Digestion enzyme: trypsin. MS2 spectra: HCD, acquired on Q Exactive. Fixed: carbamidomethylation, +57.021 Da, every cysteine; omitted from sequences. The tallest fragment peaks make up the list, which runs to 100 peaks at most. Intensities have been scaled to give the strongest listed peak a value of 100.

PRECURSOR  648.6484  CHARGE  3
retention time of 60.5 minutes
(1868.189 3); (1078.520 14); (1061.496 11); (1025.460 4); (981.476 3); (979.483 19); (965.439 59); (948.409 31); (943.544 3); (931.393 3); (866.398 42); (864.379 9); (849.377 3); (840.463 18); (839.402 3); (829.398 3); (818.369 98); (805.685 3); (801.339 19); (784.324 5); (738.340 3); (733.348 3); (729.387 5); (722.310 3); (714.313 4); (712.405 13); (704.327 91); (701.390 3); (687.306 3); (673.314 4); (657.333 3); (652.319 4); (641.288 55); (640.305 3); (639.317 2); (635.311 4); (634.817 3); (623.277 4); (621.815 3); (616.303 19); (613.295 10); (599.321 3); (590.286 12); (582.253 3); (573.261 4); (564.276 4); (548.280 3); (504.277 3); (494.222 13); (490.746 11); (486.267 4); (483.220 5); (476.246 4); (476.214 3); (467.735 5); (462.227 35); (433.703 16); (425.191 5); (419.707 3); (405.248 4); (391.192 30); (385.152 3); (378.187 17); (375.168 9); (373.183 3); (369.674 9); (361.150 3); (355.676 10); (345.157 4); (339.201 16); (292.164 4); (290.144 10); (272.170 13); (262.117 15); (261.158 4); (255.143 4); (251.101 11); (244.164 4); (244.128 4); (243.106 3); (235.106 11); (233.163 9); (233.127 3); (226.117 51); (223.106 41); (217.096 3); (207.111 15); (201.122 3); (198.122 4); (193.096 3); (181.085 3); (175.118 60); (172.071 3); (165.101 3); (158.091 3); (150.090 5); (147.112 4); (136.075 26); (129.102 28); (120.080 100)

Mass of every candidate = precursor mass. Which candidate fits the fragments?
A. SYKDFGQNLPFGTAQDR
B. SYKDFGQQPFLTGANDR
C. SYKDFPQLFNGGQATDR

Candidate C, SYKDFPQLFNGGQATDR. The counts of b and y ions that match are 7 for A, 6 for B and 19 for C.

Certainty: 99%
Peak labels:
ion	m/z
imm(F)	120.080
y8	818.369
y7	704.327
y1	175.118
y9	965.439
b5	641.288
int. PQ	226.117
b7	866.398
a2	223.106
y4	462.227
y9-17	948.409
y3	391.192
imm(Y)	136.075
y8-17	801.339
b8	979.483
b7(2+)	433.703
int. PQL	339.201
int. FN	262.117
y10	1078.520
b4	494.222
y5	590.286
y10-17	1061.496
b2	251.101
a5	613.295
y2	290.144
int. LF-28	233.163
b6(2+)	369.674
b7-17(2+)	425.191
y9(2+)	483.220
int. LF	261.158
y12(2+)	652.319
int. YK	292.164
y5-17	573.261
int. KD	244.128
int. PQ-28	198.122
int. FPQL	486.267
b5-18	623.277
y3-18	373.183
y1-17	158.091
int. PQLFNG	657.333
b6	738.340
int. GGQ	243.106
int. NG	172.071
b4-18	476.214
b11-18(2+)	640.305
y7-17	687.306
b7-17	849.377